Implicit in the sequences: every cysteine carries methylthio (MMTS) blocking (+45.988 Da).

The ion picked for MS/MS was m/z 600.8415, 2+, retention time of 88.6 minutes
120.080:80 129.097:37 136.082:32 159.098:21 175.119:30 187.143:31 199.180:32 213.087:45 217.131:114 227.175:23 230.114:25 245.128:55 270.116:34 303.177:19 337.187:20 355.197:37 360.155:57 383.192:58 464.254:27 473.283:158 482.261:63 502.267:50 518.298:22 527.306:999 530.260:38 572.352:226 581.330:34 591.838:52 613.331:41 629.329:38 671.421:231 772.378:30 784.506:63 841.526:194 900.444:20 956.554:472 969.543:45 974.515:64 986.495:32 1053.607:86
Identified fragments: y1 (175.12) | y2 (303.18) | y4 (473.28) | y5 (572.35) | y6 (671.42) | y7 (784.51) | y8 (841.53) | y9 (956.55) | y10 (1053.61) | y10++ (527.31) | b2 (245.13) | b3 (360.16) | b5 (530.26) | b6 (629.33) | a2 (217.13) | a5 (502.27) | precursor-H2O++ (591.84) | int PN(+0.98) (213.09) | int PN(+0.98)GL (383.19) | int PN(+0.98)GLV (482.26) | int PN(+0.98)GLVV (581.33) | imm. F (120.08)
What it could be: {"FPN(+0.98)GLVVGIQR": "99%"}
Chemical formula: C55H89N15O15 | Explained intensity: 85% | Cleavages seen: 9 of 10 | Measured neutral mass: 1199.668 Da | Order not shown by the fragments: G8-I9

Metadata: The proteins had been digested by trypsin. These spectra were measured on LTQ Orbitrap Elite.